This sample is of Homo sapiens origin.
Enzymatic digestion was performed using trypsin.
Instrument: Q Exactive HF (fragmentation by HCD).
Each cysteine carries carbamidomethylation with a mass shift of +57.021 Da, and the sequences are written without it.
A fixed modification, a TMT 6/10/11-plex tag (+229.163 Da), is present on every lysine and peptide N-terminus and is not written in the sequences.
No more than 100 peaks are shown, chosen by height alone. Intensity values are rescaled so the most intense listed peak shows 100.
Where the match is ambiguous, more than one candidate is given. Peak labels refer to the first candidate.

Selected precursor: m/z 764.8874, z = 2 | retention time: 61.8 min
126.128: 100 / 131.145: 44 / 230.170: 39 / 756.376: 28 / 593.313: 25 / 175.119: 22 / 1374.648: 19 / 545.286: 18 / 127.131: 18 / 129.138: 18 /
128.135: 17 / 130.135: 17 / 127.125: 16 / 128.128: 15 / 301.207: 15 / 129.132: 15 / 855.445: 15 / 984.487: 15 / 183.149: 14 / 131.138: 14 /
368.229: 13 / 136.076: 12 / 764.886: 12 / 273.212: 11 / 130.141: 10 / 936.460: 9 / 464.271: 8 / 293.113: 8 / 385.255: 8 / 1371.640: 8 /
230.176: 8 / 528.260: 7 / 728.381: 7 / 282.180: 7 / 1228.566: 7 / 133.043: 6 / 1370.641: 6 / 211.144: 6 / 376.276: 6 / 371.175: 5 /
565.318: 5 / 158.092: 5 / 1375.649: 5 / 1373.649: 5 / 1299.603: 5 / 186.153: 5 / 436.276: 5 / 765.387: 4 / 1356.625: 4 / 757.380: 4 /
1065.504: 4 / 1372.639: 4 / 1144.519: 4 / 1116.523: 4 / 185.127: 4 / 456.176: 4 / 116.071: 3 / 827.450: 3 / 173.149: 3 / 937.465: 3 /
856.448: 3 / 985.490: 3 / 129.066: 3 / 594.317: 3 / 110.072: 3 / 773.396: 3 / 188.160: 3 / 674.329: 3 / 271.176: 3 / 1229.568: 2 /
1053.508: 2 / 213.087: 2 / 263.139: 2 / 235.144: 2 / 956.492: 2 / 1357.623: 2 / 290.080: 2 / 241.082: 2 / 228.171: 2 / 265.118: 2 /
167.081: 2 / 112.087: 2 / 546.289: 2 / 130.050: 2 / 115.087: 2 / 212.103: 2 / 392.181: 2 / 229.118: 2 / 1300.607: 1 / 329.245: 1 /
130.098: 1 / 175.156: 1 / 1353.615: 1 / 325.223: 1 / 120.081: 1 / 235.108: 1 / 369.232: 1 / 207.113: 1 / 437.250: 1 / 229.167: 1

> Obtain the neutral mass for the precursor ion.
1527.760 Da, where the mass equals 2 times (m/z − 1.00728).

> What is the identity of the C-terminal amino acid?
Arginine, symbol R.

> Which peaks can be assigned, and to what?
112.09	R-17 immonium
126.13	reporter
127.13	reporter
127.13	reporter
128.13	reporter
128.14	reporter
129.13	reporter
129.14	reporter
130.14	reporter
130.14	reporter
131.14	reporter
131.15	reporter
133.04	C(cam) immonium
136.08	Y immonium
158.09	y1-17
175.12	y1
183.15	int. PI-28
211.14	int. PI
229.12	int. VE
230.17	cleaved tag
235.14	int. YV-28
263.14	int. YV
265.12	int. YE-28
271.18	y2-17
273.21	a1
290.08	int. EC
293.11	int. YE
301.21	b1
368.23	y3-17
369.23	y3-17 iso1
371.18	int. CPI
385.26	y3
392.18	int. EYV
436.28	a2
456.18	int. YEY
464.27	b2
528.26	y4-17
545.29	y4
546.29	y4 iso1
565.32	a3
593.31	b3
594.32	b3 iso1
674.33	y5
728.38	a4
756.38	b4
757.38	b4 iso1
764.89	precursor(2+)
765.39	precursor(2+) iso1
773.40	y6
827.45	a5
855.45	b5
856.45	b5 iso1
936.46	y7
937.47	y7 iso1
956.49	a6
984.49	b6
985.49	b6 iso1
1065.50	y8
1116.52	a7
1144.52	b7
1228.57	y9
1229.57	y9 iso1

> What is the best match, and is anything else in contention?
AYEYVECPIR
Reliability: confident, 99%

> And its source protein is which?
Holocytochrome c-type synthase (HCCS, P53701), residues 60 to 69.

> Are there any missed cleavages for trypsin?
None present.

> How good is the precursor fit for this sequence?
m/z (calc) = 764.8870; error = +0.5 ppm.

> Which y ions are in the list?
y1, y3, y4, y5, y6, y7, y8 and y9.